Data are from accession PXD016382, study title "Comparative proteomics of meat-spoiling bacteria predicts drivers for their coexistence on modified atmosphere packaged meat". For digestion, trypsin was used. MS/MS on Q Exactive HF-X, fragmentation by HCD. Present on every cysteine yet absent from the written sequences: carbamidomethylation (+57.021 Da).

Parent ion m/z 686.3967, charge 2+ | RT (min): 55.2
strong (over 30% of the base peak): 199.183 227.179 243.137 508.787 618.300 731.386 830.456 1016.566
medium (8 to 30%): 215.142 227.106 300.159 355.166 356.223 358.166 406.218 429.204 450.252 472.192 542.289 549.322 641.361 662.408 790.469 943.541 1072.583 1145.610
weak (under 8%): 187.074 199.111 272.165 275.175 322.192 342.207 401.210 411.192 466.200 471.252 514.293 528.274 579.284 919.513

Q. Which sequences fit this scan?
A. ILEPEQLVQFR
Probability correct: 99%

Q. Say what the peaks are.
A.
ion	m/z
int EP-CO	199.111
a(2)	199.183
int LE-CO	215.142
int EP	227.106
b(2)	227.179
int LE	243.137
y(2)	322.192
int PEQ	355.166
b(3)	356.223
y(3)	450.252
y(8)++	508.787
y(4)	549.322
y(5)	662.408
y(6)	790.469
y(7)	919.513
y(8)	1016.566
y(9)	1145.610
Further peaks fit a co-eluting peptide: ADIELVIPDMQK (2+, m/z 686.37): b(2) 187.074, y(2) 275.175, b(3) 300.159, y(3) 406.218, b(4) 429.204, b(5) 542.289, y(5) 618.300, b(6) 641.361, y(6) 731.386, y(7) 830.456, y(8) 943.541, y(9) 1072.583